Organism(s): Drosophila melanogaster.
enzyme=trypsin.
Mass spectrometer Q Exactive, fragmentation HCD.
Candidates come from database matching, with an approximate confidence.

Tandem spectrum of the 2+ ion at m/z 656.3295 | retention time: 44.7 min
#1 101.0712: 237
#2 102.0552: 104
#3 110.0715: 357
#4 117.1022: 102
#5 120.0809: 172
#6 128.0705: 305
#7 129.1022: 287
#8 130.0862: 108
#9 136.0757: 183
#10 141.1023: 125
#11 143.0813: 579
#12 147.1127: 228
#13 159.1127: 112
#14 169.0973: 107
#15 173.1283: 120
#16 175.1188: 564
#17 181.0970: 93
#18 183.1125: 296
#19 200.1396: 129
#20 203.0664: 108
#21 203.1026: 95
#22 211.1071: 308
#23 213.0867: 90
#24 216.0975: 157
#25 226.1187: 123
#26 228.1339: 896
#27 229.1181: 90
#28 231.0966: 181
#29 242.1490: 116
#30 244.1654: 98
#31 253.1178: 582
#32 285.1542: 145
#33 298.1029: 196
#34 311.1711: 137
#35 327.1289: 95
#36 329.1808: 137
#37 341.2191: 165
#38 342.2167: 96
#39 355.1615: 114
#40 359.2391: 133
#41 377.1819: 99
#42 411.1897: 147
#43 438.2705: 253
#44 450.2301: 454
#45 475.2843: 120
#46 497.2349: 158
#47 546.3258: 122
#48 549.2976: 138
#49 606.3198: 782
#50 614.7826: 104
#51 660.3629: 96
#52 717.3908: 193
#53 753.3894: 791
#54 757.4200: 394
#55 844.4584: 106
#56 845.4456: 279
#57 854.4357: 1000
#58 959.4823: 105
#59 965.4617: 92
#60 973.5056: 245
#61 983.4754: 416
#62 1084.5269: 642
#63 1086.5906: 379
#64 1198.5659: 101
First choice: LNTETFGVSSTR 99%
Mods: none
Calculated mass: 1310.6466 Da
Mass error: -1.7 ppm
Matched intensity: 48%
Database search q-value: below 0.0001
Taxon: Drosophila melanogaster
Observed mass: 1310.644 Da
Identified fragments: 854.4357: y8; 228.1339: b2; 753.3894: y7; 606.3198: y6; 1084.5269: y10; 175.1188: y1; 450.2301: y4; 983.4754: y9; 211.1071: b2-NH3; 231.0966: int TE; 120.0809: immonium F; 216.0975: int NT; 549.2976: y5; 311.1711: b3-H2O; 329.1808: b3; 200.1396: a2; 102.0552: immonium E; 1198.5659: y11; 203.1026: int TE-CO; 965.4617: y9-H2O; 213.0867: int TE-H2O